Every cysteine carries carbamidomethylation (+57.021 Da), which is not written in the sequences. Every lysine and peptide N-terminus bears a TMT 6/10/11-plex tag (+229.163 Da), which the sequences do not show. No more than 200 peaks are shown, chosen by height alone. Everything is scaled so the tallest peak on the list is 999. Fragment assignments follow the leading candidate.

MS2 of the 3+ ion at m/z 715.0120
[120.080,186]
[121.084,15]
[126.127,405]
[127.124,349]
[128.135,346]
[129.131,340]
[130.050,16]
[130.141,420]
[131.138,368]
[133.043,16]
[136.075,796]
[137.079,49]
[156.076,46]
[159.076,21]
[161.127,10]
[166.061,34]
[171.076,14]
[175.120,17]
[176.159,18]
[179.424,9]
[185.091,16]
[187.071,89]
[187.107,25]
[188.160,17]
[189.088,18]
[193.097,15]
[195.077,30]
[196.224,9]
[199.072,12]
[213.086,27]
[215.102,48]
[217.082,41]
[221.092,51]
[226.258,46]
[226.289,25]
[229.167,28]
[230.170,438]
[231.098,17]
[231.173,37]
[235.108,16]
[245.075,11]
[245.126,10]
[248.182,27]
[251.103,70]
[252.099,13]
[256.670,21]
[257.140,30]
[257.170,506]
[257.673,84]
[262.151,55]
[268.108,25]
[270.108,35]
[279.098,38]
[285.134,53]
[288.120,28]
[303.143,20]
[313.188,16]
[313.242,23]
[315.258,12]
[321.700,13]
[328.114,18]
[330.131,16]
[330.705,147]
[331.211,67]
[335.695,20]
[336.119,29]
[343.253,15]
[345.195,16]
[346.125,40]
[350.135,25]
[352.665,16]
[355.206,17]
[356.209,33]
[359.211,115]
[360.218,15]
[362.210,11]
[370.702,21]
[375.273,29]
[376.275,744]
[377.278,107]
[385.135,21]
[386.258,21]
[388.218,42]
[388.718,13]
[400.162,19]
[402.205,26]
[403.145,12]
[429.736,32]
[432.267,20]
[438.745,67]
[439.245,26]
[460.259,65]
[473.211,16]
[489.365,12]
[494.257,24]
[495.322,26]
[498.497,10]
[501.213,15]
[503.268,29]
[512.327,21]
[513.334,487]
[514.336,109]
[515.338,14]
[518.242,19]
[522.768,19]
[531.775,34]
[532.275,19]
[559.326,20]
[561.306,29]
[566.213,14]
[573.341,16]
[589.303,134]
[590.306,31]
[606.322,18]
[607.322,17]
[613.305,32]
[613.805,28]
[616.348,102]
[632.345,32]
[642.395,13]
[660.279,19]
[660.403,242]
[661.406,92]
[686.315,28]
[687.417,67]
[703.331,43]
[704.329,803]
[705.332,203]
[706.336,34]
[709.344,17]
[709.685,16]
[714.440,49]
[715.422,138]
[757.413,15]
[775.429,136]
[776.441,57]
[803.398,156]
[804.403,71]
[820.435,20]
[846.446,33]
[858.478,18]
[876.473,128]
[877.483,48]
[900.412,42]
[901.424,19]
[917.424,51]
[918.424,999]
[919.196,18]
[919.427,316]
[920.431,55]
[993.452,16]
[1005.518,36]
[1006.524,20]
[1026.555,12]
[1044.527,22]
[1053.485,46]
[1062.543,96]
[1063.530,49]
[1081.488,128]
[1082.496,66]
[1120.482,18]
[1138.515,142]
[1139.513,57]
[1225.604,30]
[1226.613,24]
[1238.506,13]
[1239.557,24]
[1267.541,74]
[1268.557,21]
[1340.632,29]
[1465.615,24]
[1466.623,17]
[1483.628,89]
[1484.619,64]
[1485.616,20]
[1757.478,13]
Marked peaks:
ion	m/z
y1 +K	376.28
y2 +H	513.33
y2(2+)	257.17
y3 +F	660.40
y3(2+)	330.71
y4 +D	775.43
y4(2+)	388.22
y5 +T	876.47
y5(2+)	438.75
y6 +E	1005.52
y6(2+)	503.27
y7 +G	1062.54
y7(2+)	531.78
y8 +Y	1225.60
y8(2+)	613.31
y9 +D	1340.63
b1 +E	359.21
b2 +T	460.26
b3 +E	589.30
b4 +D	704.33
b5 +V	803.40
b6 +D	918.42
b7 +Y	1081.49
b8 +G	1138.52
b9 +E	1267.54
b11 +TD	1483.63
y2-H2O	495.32
y3-H2O	642.40
y4-H2O	757.41
y5-H2O(2+)	429.74
y6-H2O(2+)	494.26
y7-H2O	1044.53
y7-H2O(2+)	522.77
b4-H2O	686.32
b6-H2O	900.41
b11-H2O	1465.62
a2	432.27
a3	561.31
a9	1239.56
int. GE-CO	159.08
int. GE	187.07
int. DV-CO	187.11
int. TD-CO	189.09
int. YG-CO	193.10
int. TD-H2O	199.07
int. TE-H2O	213.09
int. DV	215.10
int. TD	217.08
int. YG	221.09
int. TE	231.10
int. ED	245.08
int. DY-CO	251.10
int. FH-CO	257.14
int. GET-H2O	270.11
int. DY	279.10
int. FH	285.13
int. GET	288.12
int. TED-H2O	328.11
int. DVD	330.13
int. DYG	336.12
int. TED	346.13
int. YGE	350.14
int. DFH	400.16
int. GETD	403.15
Imm-F	120.08
Imm-Y	136.08
cleaved tag	230.17
reporter ion	126.13
reporter ion	127.12
reporter ion	128.14
reporter ion	129.13
reporter ion	130.14
reporter ion	131.14
Imm-F M+1	121.08
Imm-Y M+1	137.08
cleaved tag M+1	231.17
y2(2+) M+1	257.67
b1 M+1	360.22
y1 M+1	377.28
y4(2+) M+1	388.72
y5(2+) M+1	439.25
y2 M+1	514.34
y2 M+2	515.34
y7(2+) M+1	532.28
b3 M+1	590.31
y8(2+) M+1	613.81
y3 M+1	661.41
b4 M+1	705.33
b4 M+2	706.34
b5 M+1	804.40
y5 M+1	877.48
b6-H2O M+1	901.42
b6 M+1	919.43
b6 M+2	920.43
y6 M+1	1006.52
b7 M+1	1082.50
b8 M+1	1139.51
y8 M+1	1226.61
b11-H2O M+1	1466.62
b11 M+1	1484.62
b11 M+2	1485.62
Leading candidate: ETEDVDYGETDFHK (0.99)
Modifications: only the fixed ones | Molecular formula: C88[13C]8H141N19[15N]2O34 | Explained intensity: 86% | Organism: Homo sapiens | Order not shown by the fragments: none

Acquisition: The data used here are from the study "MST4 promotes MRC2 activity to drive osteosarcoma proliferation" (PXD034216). The biological material was derived from Homo sapiens. Conditions of this sample: strain: SaOS-2; material: osteosarcoma cells; tmt mix: MST4 overexpression and empty vector control, three replicates each. The digest was prepared with trypsin. The measurements used Orbitrap Fusion as the mass spectrometer and HCD for fragmentation.